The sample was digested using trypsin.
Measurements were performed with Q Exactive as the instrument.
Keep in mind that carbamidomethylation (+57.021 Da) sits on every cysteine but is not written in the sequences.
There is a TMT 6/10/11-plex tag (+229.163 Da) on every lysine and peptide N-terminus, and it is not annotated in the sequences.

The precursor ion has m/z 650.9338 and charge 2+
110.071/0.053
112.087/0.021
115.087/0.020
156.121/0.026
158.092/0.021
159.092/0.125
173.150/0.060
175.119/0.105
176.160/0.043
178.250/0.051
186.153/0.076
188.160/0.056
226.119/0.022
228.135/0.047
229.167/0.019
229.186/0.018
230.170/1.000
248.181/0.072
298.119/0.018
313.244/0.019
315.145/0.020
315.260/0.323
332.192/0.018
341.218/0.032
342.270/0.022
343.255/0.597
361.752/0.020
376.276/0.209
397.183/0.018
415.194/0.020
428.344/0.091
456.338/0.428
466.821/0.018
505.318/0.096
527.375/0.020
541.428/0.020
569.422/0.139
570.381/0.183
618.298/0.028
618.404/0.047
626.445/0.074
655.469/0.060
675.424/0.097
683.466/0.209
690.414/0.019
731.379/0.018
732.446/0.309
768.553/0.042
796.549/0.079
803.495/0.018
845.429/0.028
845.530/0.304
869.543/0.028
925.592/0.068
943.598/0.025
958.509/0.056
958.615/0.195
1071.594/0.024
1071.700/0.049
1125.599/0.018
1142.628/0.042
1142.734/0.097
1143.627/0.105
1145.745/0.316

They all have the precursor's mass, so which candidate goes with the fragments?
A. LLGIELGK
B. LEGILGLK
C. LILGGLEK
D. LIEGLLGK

LILGGLEK, listed as C. The b and y ions that match come to 8 for A, 4 for B, 14 for C and 6 for D.

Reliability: very strong, 99%
Ions assigned:
  228.135 internal LGG
  230.170 cleaved tag
  315.260 a1
  341.218 internal ILGG
  343.255 b1
  376.276 y1
  428.344 a2
  456.338 b2
  505.318 y2
  541.428 a3
  569.422 b3
  618.404 y3
  626.445 b4
  655.469 a5
  675.424 y4
  683.466 b5
  732.446 y5
  768.553 a6
  796.549 b6
  845.530 y6
  925.592 b7
  958.615 y7